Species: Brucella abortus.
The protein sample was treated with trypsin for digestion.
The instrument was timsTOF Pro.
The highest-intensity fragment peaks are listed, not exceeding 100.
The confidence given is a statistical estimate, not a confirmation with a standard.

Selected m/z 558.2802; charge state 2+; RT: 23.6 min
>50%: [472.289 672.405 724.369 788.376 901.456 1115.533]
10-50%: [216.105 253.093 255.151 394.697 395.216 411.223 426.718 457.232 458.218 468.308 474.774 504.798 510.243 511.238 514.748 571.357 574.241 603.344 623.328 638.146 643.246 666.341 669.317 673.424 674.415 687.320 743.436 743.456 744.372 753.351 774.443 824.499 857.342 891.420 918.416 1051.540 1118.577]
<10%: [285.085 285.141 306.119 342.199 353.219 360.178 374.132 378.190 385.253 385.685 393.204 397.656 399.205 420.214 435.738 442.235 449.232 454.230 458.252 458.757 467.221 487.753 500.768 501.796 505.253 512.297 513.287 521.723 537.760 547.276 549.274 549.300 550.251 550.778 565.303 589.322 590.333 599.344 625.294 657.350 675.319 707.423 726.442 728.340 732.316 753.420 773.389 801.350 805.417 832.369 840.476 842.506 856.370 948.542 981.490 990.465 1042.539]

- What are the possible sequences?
  DVITIDHM[Oxidation]R
ID confidence: very high, 99%

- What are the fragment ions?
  [(574.241, "y4"), (687.320, "y5"), (788.376, "y6"), (394.697, "y6++"), (901.456, "y7"), (500.768, "y8++"), (657.350, "b6"), (395.216, "y3-CH4SO"), (510.243, "y4-CH4SO"), (623.328, "y5-CH4SO"), (669.317, "y5-H2O"), (385.685, "y6-H2O++"), (442.235, "y7-H2O++"), (411.223, "b4-H2O"), (549.274, "precursor-H2O++")]

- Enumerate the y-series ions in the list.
  y4, y5, y6, y7 and y8.

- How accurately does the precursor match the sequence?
  The calculated m/z equals 558.2793; accordingly, the error equals +1.6 ppm.

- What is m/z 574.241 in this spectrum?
  m/z 574.241 corresponds to y4, i.e. the last 4 residues (DHMR), charge 1+.